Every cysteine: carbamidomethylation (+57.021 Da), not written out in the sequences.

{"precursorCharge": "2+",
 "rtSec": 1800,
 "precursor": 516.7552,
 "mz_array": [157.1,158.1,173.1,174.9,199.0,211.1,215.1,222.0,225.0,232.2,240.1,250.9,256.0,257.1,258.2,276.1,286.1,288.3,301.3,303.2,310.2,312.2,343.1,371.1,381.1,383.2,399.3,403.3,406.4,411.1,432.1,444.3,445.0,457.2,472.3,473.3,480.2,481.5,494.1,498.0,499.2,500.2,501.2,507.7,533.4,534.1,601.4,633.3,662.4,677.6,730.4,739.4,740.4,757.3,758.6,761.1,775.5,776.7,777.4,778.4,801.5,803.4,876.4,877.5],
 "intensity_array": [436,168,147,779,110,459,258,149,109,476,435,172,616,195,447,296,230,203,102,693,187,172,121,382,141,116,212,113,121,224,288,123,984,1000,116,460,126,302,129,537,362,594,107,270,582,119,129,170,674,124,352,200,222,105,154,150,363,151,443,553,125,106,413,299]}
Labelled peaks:
y1 +R: 174.9
y2 +G: 232.2
y3 +A: 303.2
y4 +E: 432.1
y5 +T: 533.4
y6 +E: 662.4
y7 +D: 777.4
y8 +V: 876.4
b2 +GV: 157.1
b3 +V: 256.0
b4 +D: 371.1
b5 +E: 500.2
b6 +T: 601.4
b7 +E: 730.4
b8 +A: 801.5
y2-NH3: 215.1
y3-NH3: 286.1
a4: 343.1
prec-H2O²⁺: 507.7
b5 isotope: 501.2
y8 isotope: 877.5
Assignment: GVVDETEAGR
Estimated confidence: 99%
Runners-up: none close
PTMs: none | Molecular formula: C41H69N13O18 | Monoisotopic mass: 1031.4884 Da | Precursor error: +7.3 ppm | Cleavages seen: 8 of 9 | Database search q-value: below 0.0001 | Source protein: Sulfurtransferase TusD (tusD, P45532) | Location: 86-95 | Organism: Escherichia coli | Order not shown by the fragments: G1-V2

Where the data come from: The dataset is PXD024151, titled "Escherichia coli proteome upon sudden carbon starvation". In terms of species, the sample is from Escherichia coli. The study compares the proteome of Escherichia coli in exponential growth in LB with cells that were suddenly shifted to carbon-free M9 salts for 4 hours. Each condition has two biological replicates, analysed label-free. Protease for the digest: trypsin. MS instrument: LTQ Orbitrap Elite | fragmentation: CID. Fragment tolerance: 0.5 m/z.